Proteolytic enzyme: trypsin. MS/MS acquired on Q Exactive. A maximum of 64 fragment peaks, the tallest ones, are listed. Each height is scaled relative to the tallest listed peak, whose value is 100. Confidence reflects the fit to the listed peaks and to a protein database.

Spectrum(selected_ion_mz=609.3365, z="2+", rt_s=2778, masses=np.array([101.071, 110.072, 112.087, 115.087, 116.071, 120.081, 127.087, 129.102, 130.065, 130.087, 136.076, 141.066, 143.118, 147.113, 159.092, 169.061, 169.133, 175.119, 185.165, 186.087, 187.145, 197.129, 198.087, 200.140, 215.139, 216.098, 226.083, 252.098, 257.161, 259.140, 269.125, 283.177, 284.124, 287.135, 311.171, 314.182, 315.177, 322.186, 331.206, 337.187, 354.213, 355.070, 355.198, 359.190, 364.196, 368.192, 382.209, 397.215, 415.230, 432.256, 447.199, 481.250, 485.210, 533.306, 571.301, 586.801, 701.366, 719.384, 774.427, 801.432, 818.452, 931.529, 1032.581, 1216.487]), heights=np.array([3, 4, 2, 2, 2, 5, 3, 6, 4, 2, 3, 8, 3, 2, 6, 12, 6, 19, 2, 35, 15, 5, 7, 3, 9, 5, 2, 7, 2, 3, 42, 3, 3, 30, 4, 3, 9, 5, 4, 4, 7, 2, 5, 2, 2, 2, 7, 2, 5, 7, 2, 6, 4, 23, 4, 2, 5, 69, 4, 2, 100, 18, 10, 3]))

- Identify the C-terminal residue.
  R, that is, arginine.

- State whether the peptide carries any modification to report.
  Negative.

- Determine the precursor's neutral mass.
  1216.658 Da, i.e. (m/z − 1.00728) × 2.

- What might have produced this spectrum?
  ANTIVWTTGVR
P(correct): 0.99
Alternative assignments: none

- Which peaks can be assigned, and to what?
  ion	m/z
y1	175.119
y3	331.206
y4	432.256
y5	533.306
y6	719.384
y7	818.452
y8	931.529
y9	1032.581
b2	186.087
b3	287.135
y2-NH3	257.161
y3-NH3	314.182
y4-NH3	415.230
y6-H2O	701.366
y7-NH3	801.432
b2-NH3	169.061
b3-H2O	269.125
b4-H2O	382.209
a3	259.140
internal TI-CO	187.145
internal TI-H2O	197.129
internal NT-H2O	198.087
internal TI	215.139
internal NT	216.098
internal TTGV	359.190
imm(R-NH3)	112.087
imm(W)	159.092

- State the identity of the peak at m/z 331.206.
  The peak at m/z 331.206 is assigned to y3, which represents the last 3 residues (GVR), charge 1+.

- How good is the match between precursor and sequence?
  Theoretical m/z 609.3355; mass error +1.7 ppm.

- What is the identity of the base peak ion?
  The peak at m/z 818.452 is y7: the last 7 residues (VWTTGVR), charge 1+.

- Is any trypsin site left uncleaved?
  The peptide contains none.